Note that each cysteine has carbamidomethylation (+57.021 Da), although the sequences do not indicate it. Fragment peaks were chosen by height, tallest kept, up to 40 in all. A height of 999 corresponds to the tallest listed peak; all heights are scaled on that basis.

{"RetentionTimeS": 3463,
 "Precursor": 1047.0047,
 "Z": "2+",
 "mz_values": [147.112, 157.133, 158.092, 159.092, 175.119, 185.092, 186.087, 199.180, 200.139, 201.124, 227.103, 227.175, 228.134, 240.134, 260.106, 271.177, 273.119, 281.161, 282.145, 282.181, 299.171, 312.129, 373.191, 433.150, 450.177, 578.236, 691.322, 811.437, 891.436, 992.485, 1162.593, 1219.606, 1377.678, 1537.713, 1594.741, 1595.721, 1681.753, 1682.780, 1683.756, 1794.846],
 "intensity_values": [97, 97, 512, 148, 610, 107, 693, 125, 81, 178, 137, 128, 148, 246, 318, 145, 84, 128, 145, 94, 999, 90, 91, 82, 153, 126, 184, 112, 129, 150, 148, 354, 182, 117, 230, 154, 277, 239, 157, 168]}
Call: NAILSGCSAGGLTSILQCDR
Est. probability: 99%
Could also be: none close
Modifications: only the fixed ones
Chemical formula: C84H145N27O31S2
Calculated monoisotopic mass: 2092.0041 Da
Bond coverage: 14 of 19
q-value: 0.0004
Precursor neutral mass: 2091.995 Da
Stretches of unproven order: N1-A2, S8-A9, G11-L12, S14-I15, C18-D19
Peaks accounted for:
158.092 → a2
175.119 → y1
186.087 → b2
199.180 → internal-IL-CO
201.124 → internal-LS
227.175 → internal-IL
228.134 → internal-GGL
271.177 → a3
273.119 → y2-NH3
281.161 → b3-H2O
282.145 → b3-NH3
299.171 → b3
433.150 → y3-NH3
450.177 → y3
578.236 → y4
691.322 → y5
891.436 → y7
992.485 → y8
1162.593 → y10
1219.606 → y11
1377.678 → y13
1537.713 → y14
1594.741 → y15
1681.753 → y16
1794.846 → y17

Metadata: Protease used: trypsin. Peptides were fragmented with HCD.